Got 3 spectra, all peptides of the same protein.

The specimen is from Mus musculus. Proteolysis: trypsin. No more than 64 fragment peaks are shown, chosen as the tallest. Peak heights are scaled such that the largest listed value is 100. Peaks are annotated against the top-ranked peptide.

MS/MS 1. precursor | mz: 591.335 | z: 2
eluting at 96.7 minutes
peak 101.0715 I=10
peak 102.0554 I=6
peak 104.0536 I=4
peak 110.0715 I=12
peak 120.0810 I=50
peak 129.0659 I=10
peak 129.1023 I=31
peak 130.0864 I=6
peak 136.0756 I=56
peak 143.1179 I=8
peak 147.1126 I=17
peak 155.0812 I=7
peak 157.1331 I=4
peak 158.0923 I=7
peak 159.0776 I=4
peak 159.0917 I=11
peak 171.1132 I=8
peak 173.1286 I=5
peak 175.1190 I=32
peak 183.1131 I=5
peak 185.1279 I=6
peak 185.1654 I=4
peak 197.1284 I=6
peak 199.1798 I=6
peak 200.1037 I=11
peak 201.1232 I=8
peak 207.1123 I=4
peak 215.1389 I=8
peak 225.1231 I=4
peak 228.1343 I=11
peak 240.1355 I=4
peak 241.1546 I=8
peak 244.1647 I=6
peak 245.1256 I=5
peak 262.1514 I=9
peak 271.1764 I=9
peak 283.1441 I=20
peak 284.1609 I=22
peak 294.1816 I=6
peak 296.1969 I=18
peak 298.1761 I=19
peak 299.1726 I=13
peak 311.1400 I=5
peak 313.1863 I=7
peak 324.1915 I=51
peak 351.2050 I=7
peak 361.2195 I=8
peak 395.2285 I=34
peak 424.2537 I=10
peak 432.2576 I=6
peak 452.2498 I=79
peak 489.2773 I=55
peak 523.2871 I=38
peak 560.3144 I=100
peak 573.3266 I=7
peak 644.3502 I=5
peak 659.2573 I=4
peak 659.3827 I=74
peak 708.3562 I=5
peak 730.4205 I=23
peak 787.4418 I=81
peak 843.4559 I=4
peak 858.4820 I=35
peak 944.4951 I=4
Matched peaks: {"101.0715": "Q immonium", "129.0659": "AG internal", "143.1179": "VA-CO internal", "158.0923": "y1-NH3", "171.1132": "VA internal", "175.1190": "y1", "197.1284": "a2", "200.1037": "AGA internal", "207.1123": "b2-H2O", "225.1231": "b2", "228.1343": "VAG internal", "245.1256": "y2-NH3", "262.1514": "y2", "296.1969": "a3", "299.1726": "VAGA internal", "324.1915": "b3", "361.2195": "y3", "395.2285": "b4", "424.2537": "a5", "432.2576": "y4", "452.2498": "b5", "489.2773": "y5", "523.2871": "b6", "560.3144": "y6", "659.3827": "y7", "730.4205": "y8", "787.4418": "y9", "858.4820": "y10"}
Assignment: (-17.03)-QLVAGAVAGAVSR 0.99

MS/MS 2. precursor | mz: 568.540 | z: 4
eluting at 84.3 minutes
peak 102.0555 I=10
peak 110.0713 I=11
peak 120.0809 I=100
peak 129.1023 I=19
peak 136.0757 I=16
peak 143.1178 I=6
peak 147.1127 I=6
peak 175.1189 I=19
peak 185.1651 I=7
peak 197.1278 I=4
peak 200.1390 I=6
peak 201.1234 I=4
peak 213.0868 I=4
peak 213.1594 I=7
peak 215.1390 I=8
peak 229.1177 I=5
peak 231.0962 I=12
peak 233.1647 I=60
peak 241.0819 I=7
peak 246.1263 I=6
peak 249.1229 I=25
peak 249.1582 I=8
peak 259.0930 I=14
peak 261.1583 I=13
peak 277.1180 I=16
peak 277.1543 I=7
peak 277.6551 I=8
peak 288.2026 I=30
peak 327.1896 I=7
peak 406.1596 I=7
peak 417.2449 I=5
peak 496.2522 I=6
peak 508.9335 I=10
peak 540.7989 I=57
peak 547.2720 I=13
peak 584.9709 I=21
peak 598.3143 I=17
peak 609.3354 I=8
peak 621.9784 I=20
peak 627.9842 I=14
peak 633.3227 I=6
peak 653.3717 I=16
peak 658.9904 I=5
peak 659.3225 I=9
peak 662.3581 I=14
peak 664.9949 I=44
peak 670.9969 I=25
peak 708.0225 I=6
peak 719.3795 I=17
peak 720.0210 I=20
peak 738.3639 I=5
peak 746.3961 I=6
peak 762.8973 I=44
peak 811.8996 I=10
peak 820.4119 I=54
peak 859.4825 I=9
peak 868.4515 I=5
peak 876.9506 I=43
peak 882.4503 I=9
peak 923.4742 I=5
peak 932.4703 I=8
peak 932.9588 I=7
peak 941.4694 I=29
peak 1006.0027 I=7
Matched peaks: {"102.0555": "E immonium", "110.0713": "H immonium", "120.0809": "F immonium", "175.1189": "y1", "201.1234": "LD-CO internal", "229.1177": "LD internal", "231.0962": "EE-CO internal", "233.1647": "a2", "241.0819": "EE-H2O internal", "249.1229": "FE-CO internal", "259.0930": "EE internal", "261.1583": "b2", "277.1180": "FE internal", "277.6551": "y4 2+", "288.2026": "y2", "327.1896": "y5 2+", "406.1596": "FEE internal", "417.2449": "y3", "508.9335": "y13 3+", "540.7989": "y9 2+", "547.2720": "y14 3+", "584.9709": "y15 3+", "598.3143": "y10 2+", "627.9842": "y16 3+", "653.3717": "y5", "662.3581": "y11 2+", "670.9969": "y17 3+", "719.3795": "y12 2+", "720.0210": "y18 3+", "762.8973": "y13 2+", "811.8996": "y14-NH3 2+", "820.4119": "y14 2+", "876.9506": "y15 2+", "932.4703": "y16-H2O 2+", "932.9588": "y16-NH3 2+", "941.4694": "y16 2+", "1006.0027": "y17 2+"}
Assignment: LFEELDSNKDGRVDVHELR 0.99

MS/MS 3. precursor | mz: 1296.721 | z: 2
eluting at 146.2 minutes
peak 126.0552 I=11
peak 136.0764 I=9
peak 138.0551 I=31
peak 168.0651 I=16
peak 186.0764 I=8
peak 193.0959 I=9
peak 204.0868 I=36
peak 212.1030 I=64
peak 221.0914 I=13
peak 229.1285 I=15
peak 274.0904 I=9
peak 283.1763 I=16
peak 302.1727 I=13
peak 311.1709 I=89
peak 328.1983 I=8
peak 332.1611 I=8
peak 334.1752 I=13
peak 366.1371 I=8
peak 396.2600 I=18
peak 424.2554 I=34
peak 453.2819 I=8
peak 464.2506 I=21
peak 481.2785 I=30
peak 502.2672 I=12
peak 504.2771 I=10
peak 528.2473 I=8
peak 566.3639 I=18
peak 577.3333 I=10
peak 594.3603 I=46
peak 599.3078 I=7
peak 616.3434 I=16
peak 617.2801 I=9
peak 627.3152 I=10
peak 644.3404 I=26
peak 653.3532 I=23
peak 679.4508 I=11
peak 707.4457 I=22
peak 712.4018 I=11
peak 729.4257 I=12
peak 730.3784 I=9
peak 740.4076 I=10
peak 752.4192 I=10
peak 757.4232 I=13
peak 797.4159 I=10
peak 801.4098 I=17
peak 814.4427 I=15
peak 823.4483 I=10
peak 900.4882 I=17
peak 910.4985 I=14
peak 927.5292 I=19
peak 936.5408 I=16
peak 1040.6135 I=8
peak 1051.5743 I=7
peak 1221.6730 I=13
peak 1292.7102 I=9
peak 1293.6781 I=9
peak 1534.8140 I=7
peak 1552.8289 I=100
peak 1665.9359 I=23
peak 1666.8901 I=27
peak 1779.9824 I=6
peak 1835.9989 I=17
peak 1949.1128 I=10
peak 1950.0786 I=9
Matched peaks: {"136.0764": "Y immonium", "193.0959": "a2", "221.0914": "b2", "311.1709": "PNV internal", "332.1611": "PYA internal", "334.1752": "b3", "424.2554": "LPNV internal", "481.2785": "PNVLG internal", "502.2672": "PYAGI internal", "528.2473": "b5-NH3", "594.3603": "PNVLGI internal", "616.3434": "a6", "627.3152": "b6-NH3", "644.3404": "b6", "653.3532": "y5", "729.4257": "a7", "740.4076": "b7-NH3", "752.4192": "y6", "757.4232": "b7", "797.4159": "b8-NH3", "814.4427": "b8", "823.4483": "y7", "910.4985": "b9-NH3", "927.5292": "b9", "936.5408": "y8", "1040.6135": "b10", "1051.5743": "y9", "1221.6730": "y11", "1292.7102": "y12", "1534.8140": "y14-H2O", "1552.8289": "y14", "1835.9989": "y17", "1949.1128": "y18"}
Assignment: GYLPNVLGIIPYAGIDLAVYETLK 0.99

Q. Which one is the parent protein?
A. Mitochondrial adenyl nucleotide antiporter SLC25A23 (Slc25a23, Q6GQS1).

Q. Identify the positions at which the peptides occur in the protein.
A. LFEELDSNKDGRVDVHELR (17-35), QLVAGAVAGAVSR (187-199), GYLPNVLGIIPYAGIDLAVYETLK (336-359).

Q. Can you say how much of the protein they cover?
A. Sequence coverage: 56/467 residues, 12%.